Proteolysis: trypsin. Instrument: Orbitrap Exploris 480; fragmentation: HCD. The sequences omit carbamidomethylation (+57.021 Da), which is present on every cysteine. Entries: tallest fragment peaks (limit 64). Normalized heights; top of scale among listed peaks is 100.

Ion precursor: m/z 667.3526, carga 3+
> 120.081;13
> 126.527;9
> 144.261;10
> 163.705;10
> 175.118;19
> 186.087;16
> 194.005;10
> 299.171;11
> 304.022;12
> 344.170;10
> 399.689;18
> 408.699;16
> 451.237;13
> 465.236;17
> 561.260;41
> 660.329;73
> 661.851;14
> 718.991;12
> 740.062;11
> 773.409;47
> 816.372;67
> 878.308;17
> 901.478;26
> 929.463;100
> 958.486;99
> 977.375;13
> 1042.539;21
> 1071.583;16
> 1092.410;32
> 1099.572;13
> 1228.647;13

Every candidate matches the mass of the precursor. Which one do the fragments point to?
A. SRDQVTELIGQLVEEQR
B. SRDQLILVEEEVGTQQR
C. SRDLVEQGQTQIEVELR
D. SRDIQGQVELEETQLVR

Pick A, SRDQVTELIGQLVEEQR.

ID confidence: 0.99
Fragment ions: 175.118 = y1, 186.087 = GQ internal, 299.171 = IGQ internal, 344.170 = b6 2+, 399.689 = b7-H2O 2+, 408.699 = b7 2+, 451.237 = y7 2+, 465.236 = b8 2+, 561.260 = y4, 660.329 = y5, 661.851 = b12-H2O 2+, 773.409 = y6, 816.372 = b7, 901.478 = y7, 929.463 = b8, 958.486 = y8, 1042.539 = b9, 1071.583 = y9, 1099.572 = b10